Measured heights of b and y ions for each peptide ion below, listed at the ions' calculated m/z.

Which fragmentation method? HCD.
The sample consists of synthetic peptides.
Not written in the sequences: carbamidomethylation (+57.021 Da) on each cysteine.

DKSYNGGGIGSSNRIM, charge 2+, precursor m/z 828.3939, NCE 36
150.058 : 0.030 "y1"
244.129 : 0.720 "b2"
263.142 : 0.030 "y2"
331.161 : 0.510 "b3"
419.243 : 0.080 "y3"
494.225 : 0.180 "b4"
533.286 : 0.090 "y4"
608.267 : 0.060 "b5"
620.318 : 0.180 "y5"
665.289 : 0.040 "b6"
697.326 : 0.140 "b14++"
707.350 : 0.190 "y6"
753.868 : 0.060 "b15++"
764.372 : 0.990 "y7"
770.880 : 0.150 "y15++"
779.332 : 0.030 "b8"
877.456 : 0.200 "y8"
892.416 : 0.050 "b9"
934.477 : 0.310 "y9"
949.437 : 0.020 "b10"
991.499 : 0.420 "y10"
1036.469 : 0.010 "b11"
1048.520 : 1.000 "y11"
1162.563 : 0.770 "y12"
1325.627 : 0.360 "y13"
1412.659 : 0.400 "y14"

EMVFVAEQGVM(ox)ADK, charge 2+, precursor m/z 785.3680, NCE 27
147.113 : 0.030 "y1"
261.090 : 0.460 "b2"
262.140 : 0.040 "y2"
333.177 : 0.060 "y3"
360.159 : 0.340 "b3"
480.212 : 0.120 "y4"
507.227 : 0.220 "b4"
579.281 : 0.040 "y5"
605.792 : 0.040 "y11++"
606.296 : 0.090 "b5"
636.302 : 0.210 "y6"
655.326 : 0.040 "y12++"
677.333 : 0.050 "b6"
764.361 : 0.150 "y7"
806.375 : 0.040 "b7"
893.403 : 0.310 "y8"
934.434 : 0.030 "b8"
964.440 : 1.000 "y9"
991.455 : 0.030 "b9"
1063.509 : 0.410 "y10"
1210.577 : 0.530 "y11"
1237.559 : 0.020 "b11"
1309.646 : 0.140 "y12"

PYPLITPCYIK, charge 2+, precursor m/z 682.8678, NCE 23
147.113 : 0.030 "y1"
261.123 : 0.340 "b2"
358.176 : 0.020 "b3"
471.260 : 0.050 "b4"
552.810 : 1.000 "y9++"
584.344 : 0.050 "b5"
634.341 : 0.110 "y10++"
680.344 : 0.070 "y5"
685.392 : 0.030 "b6"
781.391 : 0.110 "y6"
894.475 : 0.080 "y7"
1007.559 : 0.030 "y8"
1104.612 : 0.510 "y9"